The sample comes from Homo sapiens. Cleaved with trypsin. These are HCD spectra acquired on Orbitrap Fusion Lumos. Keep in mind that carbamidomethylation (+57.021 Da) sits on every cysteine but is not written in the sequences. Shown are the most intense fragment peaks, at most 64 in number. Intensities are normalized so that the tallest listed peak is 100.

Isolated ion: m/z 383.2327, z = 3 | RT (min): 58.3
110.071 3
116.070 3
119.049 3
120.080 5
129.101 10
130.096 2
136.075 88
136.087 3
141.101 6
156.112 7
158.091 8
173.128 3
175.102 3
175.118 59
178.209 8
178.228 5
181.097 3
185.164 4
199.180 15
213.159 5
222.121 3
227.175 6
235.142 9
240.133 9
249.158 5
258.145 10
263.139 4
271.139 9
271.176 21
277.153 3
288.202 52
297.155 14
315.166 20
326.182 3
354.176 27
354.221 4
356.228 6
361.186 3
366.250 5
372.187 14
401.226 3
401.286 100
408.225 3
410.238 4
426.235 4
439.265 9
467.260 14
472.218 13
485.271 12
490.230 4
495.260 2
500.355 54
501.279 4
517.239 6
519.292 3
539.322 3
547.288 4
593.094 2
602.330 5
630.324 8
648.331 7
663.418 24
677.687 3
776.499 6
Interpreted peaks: y3 401.29; Imm-Y 136.08; y1 175.12; y4 500.36; y2 288.20; b2-H2O 354.18; y5 663.42; y2-NH3 271.18; internal LL-CO 199.18; b2 372.19; b3-H2O 467.26; b3 485.27; internal YV-CO 235.14; b4-H2O 630.32; y1-NH3 158.09; b4 648.33; internal K(gg)I 356.23; y6 776.50; internal LL 227.18; internal VL 213.16; internal IY-CO 249.16; internal YV 263.14; internal VL-CO 185.16; internal IY 277.15; internal K(gg)IY 519.29
Interpretation: EK(gg)IYVLLR (0.99)
Chemical formula: C53H90N14O14
Mass error: +0.2 ppm
Matched intensity: 72%
Observed mass: 1146.676 Da